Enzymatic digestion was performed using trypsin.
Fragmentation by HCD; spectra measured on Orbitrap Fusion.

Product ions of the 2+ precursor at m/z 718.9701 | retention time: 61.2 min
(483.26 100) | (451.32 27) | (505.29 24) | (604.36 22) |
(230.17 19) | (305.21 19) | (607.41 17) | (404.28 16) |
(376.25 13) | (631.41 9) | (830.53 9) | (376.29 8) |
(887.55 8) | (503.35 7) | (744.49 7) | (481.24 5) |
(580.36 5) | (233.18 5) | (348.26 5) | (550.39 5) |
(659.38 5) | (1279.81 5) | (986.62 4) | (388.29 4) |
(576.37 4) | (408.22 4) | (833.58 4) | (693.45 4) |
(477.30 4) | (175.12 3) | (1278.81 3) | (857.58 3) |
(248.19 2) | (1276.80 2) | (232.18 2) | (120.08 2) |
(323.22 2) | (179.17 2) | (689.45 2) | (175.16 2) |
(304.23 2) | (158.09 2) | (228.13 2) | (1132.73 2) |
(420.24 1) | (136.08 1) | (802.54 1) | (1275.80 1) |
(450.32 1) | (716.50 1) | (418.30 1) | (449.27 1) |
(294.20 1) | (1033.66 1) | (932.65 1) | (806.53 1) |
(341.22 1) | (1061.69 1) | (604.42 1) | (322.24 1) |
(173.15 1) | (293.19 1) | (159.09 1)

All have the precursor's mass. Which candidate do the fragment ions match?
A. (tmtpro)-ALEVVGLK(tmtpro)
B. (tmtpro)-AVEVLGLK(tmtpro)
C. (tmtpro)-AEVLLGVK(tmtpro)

C
Counting the matched b and y ions gives 4 for A, 6 for B and 12 for C.

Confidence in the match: 98%
Peak identities: y1 at 451.32, y2 at 550.39, y3 at 607.41, y5 at 833.58, y6 at 932.65, y7 at 1061.69, b1 at 376.25, b2 at 505.29, b3 at 604.36, b5 at 830.53, b6 at 887.55, b7 at 986.62, a1 at 348.26, a2 at 477.30, a3 at 576.37, a5 at 802.54, cleaved tag at 305.21